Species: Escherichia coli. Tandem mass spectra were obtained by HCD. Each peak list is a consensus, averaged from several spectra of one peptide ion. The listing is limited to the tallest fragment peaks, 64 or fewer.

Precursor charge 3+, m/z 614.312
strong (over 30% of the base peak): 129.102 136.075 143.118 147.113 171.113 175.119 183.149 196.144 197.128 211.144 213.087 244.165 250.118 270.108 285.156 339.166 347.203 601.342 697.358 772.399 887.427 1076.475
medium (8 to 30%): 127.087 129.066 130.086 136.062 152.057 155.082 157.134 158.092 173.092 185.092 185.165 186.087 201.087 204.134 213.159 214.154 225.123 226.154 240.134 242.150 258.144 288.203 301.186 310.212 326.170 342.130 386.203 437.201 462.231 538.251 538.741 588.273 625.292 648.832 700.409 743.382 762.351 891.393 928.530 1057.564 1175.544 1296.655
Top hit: VANYPPDEVIHQSFPK
Match probability: 90%
PTMs: none; Elemental formula: C85H125N21O25; Calculated monoisotopic mass: 1839.9155 Da; Backbone bonds with an ion: 7 of 15; Protein: Sensor protein EvgS (evgS, P30855); Protein positions: 170-185; Organism: Escherichia coli
Annotation:
  129.102 y1-H2O
  130.086 y1-NH3
  136.075 imm Y
  143.118 a2
  147.113 y1
  171.113 b2
  226.154 y2-H2O
  244.165 y2
  285.156 b3
  342.130 PDE internal
  538.251 PPDEV internal
  625.292 b6-NH3
  648.832 y11²⁺
  697.358 y12²⁺
  743.382 y6
  1296.655 y11
Probably mixed in: QLDPLVVGQEHYDTAR (3+), giving y1 175.119, b2 242.150, y3 347.203, y4 462.231, y6 762.351, y7 891.393, y9 1076.475, y10 1175.544